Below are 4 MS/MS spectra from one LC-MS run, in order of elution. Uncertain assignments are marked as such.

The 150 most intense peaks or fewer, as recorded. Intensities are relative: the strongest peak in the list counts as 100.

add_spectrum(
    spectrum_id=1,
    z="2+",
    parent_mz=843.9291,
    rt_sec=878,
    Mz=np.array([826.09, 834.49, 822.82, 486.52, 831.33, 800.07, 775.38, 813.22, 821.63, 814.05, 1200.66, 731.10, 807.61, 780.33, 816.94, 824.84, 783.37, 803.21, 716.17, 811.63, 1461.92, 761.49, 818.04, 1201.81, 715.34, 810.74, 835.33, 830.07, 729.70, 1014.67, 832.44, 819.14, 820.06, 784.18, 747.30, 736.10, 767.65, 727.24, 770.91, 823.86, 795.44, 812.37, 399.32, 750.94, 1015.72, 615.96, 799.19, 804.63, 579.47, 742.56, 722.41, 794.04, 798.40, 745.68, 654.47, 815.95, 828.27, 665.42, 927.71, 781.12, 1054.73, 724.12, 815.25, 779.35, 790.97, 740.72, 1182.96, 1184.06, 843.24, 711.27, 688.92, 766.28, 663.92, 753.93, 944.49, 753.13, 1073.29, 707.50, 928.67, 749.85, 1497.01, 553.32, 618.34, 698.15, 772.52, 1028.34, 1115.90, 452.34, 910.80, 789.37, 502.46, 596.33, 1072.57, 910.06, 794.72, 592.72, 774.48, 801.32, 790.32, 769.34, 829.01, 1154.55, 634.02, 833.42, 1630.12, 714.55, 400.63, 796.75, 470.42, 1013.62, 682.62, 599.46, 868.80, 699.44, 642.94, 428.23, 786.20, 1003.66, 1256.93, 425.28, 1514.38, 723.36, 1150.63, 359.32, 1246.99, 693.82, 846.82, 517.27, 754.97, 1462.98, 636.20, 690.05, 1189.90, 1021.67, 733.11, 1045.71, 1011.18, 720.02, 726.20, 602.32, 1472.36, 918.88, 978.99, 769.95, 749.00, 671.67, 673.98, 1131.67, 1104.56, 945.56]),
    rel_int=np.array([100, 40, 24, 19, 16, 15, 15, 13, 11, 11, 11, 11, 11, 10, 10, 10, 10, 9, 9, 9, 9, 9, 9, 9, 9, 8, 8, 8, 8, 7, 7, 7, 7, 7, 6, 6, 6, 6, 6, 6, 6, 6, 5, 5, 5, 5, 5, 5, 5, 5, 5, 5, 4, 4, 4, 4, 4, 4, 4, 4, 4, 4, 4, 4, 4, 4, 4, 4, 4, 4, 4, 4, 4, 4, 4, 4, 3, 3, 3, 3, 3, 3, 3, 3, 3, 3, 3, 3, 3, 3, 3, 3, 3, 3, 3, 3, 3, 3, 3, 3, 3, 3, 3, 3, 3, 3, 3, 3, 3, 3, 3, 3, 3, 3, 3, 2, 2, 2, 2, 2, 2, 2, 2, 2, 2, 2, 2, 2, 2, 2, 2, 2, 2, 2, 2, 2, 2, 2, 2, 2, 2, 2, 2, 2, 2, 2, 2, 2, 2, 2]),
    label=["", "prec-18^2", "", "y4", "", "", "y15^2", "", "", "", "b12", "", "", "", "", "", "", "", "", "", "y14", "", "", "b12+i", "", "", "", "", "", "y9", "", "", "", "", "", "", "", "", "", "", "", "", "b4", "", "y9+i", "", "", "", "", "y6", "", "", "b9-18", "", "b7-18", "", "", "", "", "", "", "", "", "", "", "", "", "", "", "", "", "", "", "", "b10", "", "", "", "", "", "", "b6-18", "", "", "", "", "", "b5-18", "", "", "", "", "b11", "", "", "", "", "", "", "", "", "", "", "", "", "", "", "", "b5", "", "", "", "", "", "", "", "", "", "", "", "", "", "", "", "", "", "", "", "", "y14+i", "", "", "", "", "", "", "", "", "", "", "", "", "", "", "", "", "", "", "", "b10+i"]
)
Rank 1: HSSSATTSGQQKPLEK selected as M+1 (confident)
Molecular formula: C69H116N22O27; Matched intensity: 18%; Bonds covered: 8 of 15; Species: Mus musculus; Measured neutral mass: 1685.844 Da (M+1 peak)

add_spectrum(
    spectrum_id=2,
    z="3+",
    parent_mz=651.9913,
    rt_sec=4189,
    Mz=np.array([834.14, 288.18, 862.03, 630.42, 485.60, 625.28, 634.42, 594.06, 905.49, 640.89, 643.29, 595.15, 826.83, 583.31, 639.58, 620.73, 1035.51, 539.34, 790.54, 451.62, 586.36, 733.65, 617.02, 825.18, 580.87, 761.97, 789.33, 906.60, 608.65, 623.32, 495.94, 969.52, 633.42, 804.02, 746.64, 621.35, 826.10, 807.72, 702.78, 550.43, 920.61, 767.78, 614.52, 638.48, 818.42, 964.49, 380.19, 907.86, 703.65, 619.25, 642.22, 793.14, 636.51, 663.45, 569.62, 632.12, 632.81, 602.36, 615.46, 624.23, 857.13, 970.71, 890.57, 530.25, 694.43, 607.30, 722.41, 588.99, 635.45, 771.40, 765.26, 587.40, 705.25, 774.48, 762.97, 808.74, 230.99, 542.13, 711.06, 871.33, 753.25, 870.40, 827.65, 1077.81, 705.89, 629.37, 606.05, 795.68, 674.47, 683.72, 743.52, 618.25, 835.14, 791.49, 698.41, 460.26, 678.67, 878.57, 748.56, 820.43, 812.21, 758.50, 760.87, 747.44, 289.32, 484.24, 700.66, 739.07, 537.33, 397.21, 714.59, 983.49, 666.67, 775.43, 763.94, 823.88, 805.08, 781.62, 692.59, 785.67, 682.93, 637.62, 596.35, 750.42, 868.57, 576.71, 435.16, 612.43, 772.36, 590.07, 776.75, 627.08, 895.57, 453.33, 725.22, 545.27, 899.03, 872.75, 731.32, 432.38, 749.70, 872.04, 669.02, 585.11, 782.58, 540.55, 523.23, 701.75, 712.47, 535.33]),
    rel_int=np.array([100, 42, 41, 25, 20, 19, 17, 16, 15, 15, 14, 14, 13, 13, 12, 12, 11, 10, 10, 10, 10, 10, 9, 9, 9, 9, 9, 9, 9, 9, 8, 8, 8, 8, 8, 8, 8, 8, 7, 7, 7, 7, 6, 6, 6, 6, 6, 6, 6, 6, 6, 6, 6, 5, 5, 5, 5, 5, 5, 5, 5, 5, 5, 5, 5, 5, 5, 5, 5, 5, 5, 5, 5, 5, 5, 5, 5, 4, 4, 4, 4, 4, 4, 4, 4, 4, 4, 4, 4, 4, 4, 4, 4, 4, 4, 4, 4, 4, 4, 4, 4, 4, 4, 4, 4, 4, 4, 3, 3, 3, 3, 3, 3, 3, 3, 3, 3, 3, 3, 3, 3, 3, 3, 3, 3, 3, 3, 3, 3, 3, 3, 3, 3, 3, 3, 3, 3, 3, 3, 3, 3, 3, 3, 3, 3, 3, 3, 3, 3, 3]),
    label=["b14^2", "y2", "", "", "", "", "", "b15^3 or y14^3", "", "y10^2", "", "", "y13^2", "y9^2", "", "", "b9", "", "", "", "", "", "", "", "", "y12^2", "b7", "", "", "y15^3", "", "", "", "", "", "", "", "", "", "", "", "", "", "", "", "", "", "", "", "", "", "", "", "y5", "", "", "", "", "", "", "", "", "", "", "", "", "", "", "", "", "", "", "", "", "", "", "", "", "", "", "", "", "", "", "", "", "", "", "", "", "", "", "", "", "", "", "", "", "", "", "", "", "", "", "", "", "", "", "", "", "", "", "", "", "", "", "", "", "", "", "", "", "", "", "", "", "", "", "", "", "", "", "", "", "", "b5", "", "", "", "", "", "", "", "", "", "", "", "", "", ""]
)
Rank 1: SSKELEDMN[+0.9840]QKLFDLR (fairly confident); alternatively SSKELEDMNQ[+0.9840]KLFDLR (doubtful)
Molecular formula: C83H136N22O30S; Matched intensity: 23%; Bonds covered: 9 of 15; Species: Mus musculus; Measured neutral mass: 1952.952 Da

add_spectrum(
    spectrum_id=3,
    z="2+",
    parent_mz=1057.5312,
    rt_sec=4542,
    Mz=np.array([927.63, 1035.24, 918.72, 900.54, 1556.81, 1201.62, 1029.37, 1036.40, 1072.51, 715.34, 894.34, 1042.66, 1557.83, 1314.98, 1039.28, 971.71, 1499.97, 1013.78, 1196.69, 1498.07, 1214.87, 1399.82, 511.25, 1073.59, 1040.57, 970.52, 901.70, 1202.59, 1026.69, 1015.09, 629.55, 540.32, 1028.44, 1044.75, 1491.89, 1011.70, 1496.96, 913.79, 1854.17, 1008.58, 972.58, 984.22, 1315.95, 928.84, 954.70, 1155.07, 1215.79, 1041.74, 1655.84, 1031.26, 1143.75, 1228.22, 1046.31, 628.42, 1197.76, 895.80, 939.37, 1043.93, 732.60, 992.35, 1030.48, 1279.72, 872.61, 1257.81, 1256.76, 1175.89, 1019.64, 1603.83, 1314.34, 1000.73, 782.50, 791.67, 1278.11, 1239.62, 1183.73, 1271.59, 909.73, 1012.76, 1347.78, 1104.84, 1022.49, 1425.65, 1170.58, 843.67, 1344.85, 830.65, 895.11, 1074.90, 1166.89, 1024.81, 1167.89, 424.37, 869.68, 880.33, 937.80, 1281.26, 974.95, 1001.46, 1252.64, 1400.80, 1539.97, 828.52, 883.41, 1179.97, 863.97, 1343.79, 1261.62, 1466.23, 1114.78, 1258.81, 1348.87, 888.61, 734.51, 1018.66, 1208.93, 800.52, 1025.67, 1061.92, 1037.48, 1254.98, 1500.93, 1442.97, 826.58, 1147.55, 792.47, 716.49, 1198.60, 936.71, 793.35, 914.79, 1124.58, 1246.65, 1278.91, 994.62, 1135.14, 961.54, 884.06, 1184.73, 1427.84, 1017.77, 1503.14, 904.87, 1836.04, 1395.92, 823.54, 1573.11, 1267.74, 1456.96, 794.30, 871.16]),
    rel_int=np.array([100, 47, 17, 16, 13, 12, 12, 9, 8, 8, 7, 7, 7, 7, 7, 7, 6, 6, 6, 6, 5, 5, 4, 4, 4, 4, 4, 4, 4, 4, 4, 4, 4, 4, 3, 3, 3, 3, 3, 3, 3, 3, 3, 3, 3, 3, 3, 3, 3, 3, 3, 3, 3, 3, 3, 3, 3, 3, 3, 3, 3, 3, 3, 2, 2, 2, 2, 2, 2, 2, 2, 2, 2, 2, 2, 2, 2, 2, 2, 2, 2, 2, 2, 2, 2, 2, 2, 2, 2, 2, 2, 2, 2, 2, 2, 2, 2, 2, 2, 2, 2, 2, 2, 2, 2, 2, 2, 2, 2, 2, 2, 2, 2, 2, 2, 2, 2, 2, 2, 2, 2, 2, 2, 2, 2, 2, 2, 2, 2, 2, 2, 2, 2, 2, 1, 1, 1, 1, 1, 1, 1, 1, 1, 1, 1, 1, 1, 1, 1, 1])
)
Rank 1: no reliable match
Measured neutral mass: 2113.048 Da

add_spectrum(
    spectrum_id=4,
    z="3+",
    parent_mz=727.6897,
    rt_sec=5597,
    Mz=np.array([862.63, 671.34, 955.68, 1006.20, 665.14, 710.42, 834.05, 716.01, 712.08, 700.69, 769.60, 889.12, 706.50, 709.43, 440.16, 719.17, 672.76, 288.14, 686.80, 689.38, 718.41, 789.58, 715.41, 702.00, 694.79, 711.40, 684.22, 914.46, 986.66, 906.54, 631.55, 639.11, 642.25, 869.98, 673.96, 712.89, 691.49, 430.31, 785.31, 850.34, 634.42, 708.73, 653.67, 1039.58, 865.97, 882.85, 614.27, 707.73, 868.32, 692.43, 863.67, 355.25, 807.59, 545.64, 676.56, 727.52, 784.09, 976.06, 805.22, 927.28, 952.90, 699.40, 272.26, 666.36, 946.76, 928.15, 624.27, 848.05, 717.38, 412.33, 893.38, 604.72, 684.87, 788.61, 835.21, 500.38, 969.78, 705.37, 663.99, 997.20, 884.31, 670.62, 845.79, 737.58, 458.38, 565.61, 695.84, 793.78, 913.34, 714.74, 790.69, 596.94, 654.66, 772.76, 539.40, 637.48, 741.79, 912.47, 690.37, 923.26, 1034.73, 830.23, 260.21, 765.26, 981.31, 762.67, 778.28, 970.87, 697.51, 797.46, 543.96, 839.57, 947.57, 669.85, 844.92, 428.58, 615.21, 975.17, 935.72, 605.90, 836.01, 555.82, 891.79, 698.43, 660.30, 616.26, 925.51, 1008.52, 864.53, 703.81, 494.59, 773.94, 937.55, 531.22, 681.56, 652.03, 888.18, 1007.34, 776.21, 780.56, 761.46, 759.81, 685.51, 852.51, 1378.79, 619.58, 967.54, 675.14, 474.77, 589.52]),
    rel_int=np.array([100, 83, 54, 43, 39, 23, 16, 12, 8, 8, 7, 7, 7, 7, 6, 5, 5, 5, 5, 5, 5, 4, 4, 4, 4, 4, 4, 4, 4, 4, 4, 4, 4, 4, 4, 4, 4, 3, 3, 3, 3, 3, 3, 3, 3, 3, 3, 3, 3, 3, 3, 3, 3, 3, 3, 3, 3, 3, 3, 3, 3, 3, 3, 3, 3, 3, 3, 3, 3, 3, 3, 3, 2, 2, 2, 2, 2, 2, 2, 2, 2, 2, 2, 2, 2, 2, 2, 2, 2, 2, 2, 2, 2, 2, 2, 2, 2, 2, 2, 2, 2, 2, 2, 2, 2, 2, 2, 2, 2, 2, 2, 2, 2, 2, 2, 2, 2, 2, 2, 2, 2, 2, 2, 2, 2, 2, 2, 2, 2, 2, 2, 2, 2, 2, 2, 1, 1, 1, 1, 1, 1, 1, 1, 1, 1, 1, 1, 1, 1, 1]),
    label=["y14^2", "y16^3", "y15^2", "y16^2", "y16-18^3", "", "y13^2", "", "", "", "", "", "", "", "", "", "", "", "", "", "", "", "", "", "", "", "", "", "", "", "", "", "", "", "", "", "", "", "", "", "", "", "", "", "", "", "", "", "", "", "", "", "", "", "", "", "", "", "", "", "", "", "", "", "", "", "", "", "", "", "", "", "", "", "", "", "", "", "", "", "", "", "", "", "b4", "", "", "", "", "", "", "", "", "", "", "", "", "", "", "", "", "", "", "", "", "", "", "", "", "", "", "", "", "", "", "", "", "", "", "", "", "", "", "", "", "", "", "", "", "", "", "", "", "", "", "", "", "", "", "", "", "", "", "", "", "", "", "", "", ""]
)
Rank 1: GITWGEDTLMEYLENPK[+57.0215]K (doubtful); alternatively GITWGEDTLM[+57.0215]EYLENPKK (doubtful); alternatively GITWGEDTLMEYLE[+57.0215]NPKK (doubtful); alternatively GITWGEDTLME[+57.0215]YLENPKK (doubtful)
Measured neutral mass: 2180.047 Da

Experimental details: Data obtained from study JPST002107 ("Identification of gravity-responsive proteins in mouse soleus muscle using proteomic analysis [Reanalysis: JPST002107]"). This one is from Mus musculus. Digestion of the proteins employed trypsin. Which instrument and fragmentation? LTQ Orbitrap Elite and CID. Low-resolution MS/MS; allow 0.5 m/z on fragment masses.